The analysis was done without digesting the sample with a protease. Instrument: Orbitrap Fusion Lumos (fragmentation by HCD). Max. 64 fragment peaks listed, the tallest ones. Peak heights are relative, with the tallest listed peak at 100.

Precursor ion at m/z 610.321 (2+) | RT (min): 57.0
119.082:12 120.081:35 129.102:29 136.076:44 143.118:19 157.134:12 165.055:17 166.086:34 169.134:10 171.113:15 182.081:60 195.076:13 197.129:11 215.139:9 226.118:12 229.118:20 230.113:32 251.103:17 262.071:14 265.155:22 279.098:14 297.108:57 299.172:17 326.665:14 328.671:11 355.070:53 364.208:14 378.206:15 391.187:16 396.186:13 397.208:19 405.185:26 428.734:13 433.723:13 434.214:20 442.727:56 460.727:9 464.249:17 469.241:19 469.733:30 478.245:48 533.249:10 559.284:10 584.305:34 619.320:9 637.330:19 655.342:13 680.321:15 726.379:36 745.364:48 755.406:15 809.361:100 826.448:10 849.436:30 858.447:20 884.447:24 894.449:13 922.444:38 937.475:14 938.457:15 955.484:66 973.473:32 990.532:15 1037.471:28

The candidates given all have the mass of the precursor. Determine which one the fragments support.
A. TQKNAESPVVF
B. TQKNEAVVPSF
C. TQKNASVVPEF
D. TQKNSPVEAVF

The peptide is TQKNSPVEAVF (D).

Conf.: confident
Annotated peaks:
120.081,F immonium
166.086,y1
230.113,b2
265.155,y2
328.671,b6++
378.206,b7++
397.208,internal PVEA
433.723,b8-H2O++
434.214,b8-NH3++
442.727,b8++
469.241,b9-H2O++
469.733,b9-NH3++
478.245,b9++
559.284,b5
755.406,b7
884.447,b8
937.475,b9-H2O
938.457,b9-NH3
955.484,b9
990.532,y9
Likely also present: TQRM[Oxidation]FEIDY [z=2] - y1 182.081, y2 297.108, b4 533.249, b5 680.321, b6 809.361, b7 922.444, b8 1037.471